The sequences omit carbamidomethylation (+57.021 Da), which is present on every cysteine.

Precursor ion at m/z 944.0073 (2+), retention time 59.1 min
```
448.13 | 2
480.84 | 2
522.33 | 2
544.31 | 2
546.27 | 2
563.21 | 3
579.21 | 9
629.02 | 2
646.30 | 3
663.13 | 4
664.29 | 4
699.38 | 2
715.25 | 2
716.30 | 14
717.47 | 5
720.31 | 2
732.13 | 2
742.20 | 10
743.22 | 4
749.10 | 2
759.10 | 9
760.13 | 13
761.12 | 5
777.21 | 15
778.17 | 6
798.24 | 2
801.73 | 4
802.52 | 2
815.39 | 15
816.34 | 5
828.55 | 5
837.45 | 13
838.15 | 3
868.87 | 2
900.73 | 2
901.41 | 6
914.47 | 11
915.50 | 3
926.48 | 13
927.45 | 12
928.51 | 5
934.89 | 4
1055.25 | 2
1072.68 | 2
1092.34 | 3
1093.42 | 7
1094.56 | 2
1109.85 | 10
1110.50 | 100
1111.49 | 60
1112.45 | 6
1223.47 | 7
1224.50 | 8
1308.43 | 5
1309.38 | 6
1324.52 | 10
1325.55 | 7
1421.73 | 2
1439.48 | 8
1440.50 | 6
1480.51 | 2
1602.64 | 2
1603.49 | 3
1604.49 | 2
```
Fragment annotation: 579.21 y6; 716.30 y7 +H; 815.39 y8 +V; 914.47 y9 +V; 1110.50 y11 +PV; 1223.47 y12 +L; 1324.52 y13 +T; 720.31 y14(2+) +D; 801.73 y15(2+) +Y; 837.45 y16(2+) +A; 448.13 b4; 563.21 b5 +D; 664.29 b6 +T; 777.21 b7 +L; 1308.43 b12; 1093.42 y11-NH3; 546.27 b5-NH3; 646.30 b6-H2O; 759.10 b7-H2O; 760.13 b7-NH3; 934.89 parent-H2O(2+); 717.47 y7 M+1; 761.12 b7-NH3 M+1; 778.17 b7 M+1; 816.34 y8 M+1; 915.50 y9 M+1; 1094.56 y11-NH3 M+1; 1111.49 y11 M+1; 1325.55 y13 M+1
Peptide call: NVAYDTLPVVVHGNGPTK[Label:13C(6)] (high, 99%)
Modifications: a heavy SILAC label on K18
Formula: C78[13C]6H133N23O26
Theoretical neutral mass: 1885.9993 Da
Explained intensity: 70%
Bonds covered: 10 of 17
Source protein: Multifunctional procollagen lysine hydroxylase and glycosyltransferase LH3 (Plod3, Q9R0E1)
Protein positions: 245-262
Taxon: Mus musculus
Residues whose order the peaks leave open: N1-V2, P8-V9, G13-K18

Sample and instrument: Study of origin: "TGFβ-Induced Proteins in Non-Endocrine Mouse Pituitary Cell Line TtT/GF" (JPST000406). Organism: Mus musculus. Conditions of this sample: strain: TtT/GF; material: cultured cells; silac mix: vehicle (light) and TGFβ (heavy); fraction: fraction 13. The sample was digested using trypsin. The data come from LTQ Orbitrap. Expect fragment mass errors of up to 0.5 m/z.